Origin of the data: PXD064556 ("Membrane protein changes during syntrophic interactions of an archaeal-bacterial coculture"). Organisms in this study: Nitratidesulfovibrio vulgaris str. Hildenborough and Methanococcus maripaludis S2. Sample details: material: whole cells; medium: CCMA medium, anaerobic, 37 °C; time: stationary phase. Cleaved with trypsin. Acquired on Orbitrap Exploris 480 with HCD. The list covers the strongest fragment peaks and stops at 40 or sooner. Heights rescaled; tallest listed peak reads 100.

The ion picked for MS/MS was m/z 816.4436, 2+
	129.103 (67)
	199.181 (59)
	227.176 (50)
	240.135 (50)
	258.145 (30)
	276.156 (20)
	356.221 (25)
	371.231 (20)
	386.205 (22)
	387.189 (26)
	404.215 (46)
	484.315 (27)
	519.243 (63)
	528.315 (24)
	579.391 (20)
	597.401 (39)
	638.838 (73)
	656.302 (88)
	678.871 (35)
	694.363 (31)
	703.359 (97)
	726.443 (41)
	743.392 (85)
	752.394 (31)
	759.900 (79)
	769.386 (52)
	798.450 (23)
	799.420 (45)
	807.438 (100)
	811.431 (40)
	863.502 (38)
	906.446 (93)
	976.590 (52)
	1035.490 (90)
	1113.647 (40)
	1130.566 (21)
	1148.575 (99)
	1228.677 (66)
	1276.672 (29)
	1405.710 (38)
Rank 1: ILEKLEHLHDQEK, 0.99
Theoretical neutral mass: 1630.8679 Da
Bonds covered: 12 of 12
Protein: Uncharacterized protein (DVU_1455, Q72C29)
Protein positions: 52-64
Species: Nitratidesulfovibrio vulgaris
Order not shown by the fragments: none
Ion assignments: 276.156: y2; 404.215: y3; 519.243: y4; 656.302: y5; 769.386: y6; 906.446: y7; 1035.490: y8; 1148.575: y9; 1276.672: y10; 638.838: y10^2+; 1405.710: y11; 703.359: y11^2+; 759.900: y12^2+; 227.176: b2; 356.221: b3; 484.315: b4; 597.401: b5; 726.443: b6; 863.502: b7; 976.590: b8; 1113.647: b9; 1228.677: b10; 678.871: b11^2+; 743.392: b12^2+; 129.103: y1-H2O; 258.145: y2-H2O; 386.205: y3-H2O; 387.189: y3-NH3; 1130.566: y9-H2O; 579.391: b5-H2O; 199.181: a2; 807.438: prec-H2O^2+; 371.231: LEK internal